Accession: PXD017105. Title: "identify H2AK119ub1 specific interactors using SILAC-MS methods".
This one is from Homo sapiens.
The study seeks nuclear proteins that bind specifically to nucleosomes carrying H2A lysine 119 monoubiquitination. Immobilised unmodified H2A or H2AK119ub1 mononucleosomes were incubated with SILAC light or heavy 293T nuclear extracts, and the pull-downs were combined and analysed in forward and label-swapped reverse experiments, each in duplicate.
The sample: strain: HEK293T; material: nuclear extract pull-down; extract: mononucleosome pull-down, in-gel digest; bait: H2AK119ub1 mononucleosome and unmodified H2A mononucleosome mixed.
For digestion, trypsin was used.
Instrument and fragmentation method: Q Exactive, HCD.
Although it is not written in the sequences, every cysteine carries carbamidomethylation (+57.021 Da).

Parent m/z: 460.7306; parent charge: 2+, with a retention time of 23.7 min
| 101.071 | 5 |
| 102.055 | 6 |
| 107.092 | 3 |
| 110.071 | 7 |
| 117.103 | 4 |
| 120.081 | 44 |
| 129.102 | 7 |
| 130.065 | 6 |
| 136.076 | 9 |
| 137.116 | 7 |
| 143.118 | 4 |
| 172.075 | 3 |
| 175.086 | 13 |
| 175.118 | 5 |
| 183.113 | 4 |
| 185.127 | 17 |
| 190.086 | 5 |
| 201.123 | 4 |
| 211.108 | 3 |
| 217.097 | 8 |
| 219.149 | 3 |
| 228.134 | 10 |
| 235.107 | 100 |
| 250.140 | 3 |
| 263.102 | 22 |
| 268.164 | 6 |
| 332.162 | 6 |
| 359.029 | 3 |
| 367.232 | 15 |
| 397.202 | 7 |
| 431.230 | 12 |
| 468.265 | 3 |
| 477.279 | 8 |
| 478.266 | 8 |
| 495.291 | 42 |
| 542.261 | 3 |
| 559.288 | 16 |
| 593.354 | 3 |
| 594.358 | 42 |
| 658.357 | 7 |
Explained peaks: y1 185.127, y2 332.162, y3 431.230, y4 559.288, y5 658.357, b2 263.102, y2-CH4SO 268.164, y3-CH4SO 367.232, y4-CH4SO 495.291, y4-NH3 542.261, y5-CH4SO 594.358, a2 235.107, int. VQ 228.134, immonium Q 101.071, immonium F 120.081
Candidate sequences: {"DFVQVM[+15.9949]R[+10.0083]": 0.99}
Mods: oxidation on M6 and a heavy SILAC label on R7
Error: +0.6 ppm
Bonds covered: 5 of 6
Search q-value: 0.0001
Precursor neutral mass: 919.447 Da
Order not fixed by the main ion series: D1-F2